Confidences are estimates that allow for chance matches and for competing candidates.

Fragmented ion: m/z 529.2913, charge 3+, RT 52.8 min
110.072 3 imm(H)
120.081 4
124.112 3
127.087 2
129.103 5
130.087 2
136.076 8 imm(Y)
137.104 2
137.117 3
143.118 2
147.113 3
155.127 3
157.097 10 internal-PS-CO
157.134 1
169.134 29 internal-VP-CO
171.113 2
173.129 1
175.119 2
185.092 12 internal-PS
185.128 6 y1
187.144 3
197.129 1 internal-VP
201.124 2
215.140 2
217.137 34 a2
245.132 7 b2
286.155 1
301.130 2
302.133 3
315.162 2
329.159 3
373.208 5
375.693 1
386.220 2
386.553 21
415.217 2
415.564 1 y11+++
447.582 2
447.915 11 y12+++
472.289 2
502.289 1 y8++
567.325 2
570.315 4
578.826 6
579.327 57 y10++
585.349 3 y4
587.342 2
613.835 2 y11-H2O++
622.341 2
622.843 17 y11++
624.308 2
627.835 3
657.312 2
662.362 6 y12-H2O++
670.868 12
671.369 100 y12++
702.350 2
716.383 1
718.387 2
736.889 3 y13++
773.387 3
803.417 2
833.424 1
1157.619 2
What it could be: {"IMPSPGGYVVPHR(+10)R(+10)": "99%"}
Mods: a heavy SILAC label on R13 and a heavy SILAC label on R14; Formula: C58[13C]12H112N14[15N]8O17S; Theoretical neutral mass: 1584.8462 Da; Precursor mass error: +3.7 ppm; Explained intensity: 70%; Backbone bonds with an ion: 7 of 13; Neutral mass: 1584.852 Da

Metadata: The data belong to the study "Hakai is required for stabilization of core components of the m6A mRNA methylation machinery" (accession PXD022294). The sample under study is from Drosophila melanogaster. The peptides result from digestion with trypsin. Spectra were acquired by HCD fragmentation; the instrument was Q Exactive Plus.